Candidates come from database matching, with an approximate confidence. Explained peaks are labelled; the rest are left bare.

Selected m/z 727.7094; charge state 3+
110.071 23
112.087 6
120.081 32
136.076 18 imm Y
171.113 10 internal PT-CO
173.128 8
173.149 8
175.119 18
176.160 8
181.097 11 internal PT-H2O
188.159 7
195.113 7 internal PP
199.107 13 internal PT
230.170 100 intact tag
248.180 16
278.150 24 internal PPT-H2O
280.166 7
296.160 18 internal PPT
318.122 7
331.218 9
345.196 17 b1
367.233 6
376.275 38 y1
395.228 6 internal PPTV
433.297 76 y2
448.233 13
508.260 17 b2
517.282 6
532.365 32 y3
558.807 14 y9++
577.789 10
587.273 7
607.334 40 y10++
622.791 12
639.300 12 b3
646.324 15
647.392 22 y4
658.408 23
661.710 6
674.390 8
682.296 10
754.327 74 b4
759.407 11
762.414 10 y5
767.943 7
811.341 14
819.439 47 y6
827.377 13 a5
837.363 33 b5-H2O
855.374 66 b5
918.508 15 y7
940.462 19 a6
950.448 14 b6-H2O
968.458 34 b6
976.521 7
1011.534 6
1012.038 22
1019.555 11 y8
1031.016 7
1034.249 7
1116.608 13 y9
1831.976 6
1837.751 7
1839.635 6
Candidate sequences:
1. [TMT6plex]-DYMDTLPPTVGDDVGK[TMT6plex], probability 99%
Mods: a TMT 6/10/11-plex tag on the N-terminus and a TMT 6/10/11-plex tag on K16 | Chemical formula: C90[13C]8H155N19[15N]2O32S | Share of listed intensity explained: 69% | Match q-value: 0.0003 | Source protein: Cleavage and polyadenylation specificity factor subunit 6 (Cpsf6, Q6NVF9) | Location: 51-66 | Order taken from the database: none
Probably mixed in: [TMT6plex]-TGEEIFGTIGMRPNAK[TMT6plex] (3+, m/z 727.07): b3 517.282, b4 646.324, y4 658.408, b5 759.407

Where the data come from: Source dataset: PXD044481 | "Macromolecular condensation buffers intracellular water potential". The origin of the sample is Mus musculus. Conditions of this sample: material: primary lung fibroblasts; tmt channels: control, hypoosmotic, hyperosmotic, low temperature, high temperature (duplicates) mixed in one run. The protease used was trypsin. Fragmentation: HCD; instrument: Q Exactive.